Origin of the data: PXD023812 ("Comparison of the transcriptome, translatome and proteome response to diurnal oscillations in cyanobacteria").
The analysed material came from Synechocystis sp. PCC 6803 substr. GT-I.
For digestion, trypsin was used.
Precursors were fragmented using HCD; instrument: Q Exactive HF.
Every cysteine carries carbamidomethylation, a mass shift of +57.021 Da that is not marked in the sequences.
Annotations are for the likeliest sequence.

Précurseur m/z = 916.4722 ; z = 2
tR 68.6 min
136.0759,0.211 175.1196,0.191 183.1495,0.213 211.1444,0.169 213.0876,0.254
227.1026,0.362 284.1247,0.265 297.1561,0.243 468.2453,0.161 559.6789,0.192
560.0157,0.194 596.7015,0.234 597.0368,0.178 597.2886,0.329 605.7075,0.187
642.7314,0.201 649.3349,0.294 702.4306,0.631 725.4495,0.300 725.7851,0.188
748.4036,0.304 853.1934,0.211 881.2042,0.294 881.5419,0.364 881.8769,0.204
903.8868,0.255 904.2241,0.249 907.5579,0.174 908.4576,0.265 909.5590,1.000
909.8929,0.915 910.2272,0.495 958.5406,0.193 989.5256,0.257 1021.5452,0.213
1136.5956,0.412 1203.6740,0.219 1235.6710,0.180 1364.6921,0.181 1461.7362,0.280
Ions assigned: 227.10 is b2, 468.25 is b4, 597.29 is b5, 989.53 is y10, 1136.60 is y11, 1235.67 is y12
Candidate: [Delta:H(2)C(2)]-EALQEVFAEANAVVSTK
How sure: toss-up, 40%
Measured neutral mass: 1830.930 Da